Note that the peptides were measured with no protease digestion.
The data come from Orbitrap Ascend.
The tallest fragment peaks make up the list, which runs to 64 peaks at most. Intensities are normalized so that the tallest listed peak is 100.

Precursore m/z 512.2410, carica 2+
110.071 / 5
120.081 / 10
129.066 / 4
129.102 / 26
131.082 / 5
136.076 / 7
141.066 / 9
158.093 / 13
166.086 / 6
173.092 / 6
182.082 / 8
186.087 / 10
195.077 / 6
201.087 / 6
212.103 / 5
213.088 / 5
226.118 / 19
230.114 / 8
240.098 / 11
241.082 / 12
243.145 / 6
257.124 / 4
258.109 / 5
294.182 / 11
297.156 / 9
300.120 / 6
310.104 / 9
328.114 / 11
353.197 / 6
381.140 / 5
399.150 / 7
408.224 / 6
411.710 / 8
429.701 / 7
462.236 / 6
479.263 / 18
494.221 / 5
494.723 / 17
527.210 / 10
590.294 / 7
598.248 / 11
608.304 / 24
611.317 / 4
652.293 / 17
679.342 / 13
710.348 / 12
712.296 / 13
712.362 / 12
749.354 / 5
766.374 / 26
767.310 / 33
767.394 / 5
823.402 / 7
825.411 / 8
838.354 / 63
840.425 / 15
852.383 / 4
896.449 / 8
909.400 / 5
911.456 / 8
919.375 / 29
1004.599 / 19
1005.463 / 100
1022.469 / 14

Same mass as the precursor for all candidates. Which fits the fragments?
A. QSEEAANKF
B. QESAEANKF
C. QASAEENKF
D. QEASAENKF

QESAEANKF, listed as B.

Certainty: 99%
Matched peaks: 120.08 F immonium; 166.09 y(1); 230.11 a(2); 240.10 b(2)-H2O; 241.08 b(2)-NH3; 258.11 b(2); 294.18 y(2); 328.11 b(3)-NH3; 399.15 b(4)-NH3; 408.22 y(3); 429.70 b(8)^2+; 462.24 y(4)-NH3; 479.26 y(4); 527.21 b(5)-H2O; 590.29 y(5)-H2O; 598.25 b(6)-H2O; 608.30 y(5); 679.34 y(6); 712.30 b(7)-H2O; 749.35 y(7)-NH3; 766.37 y(7)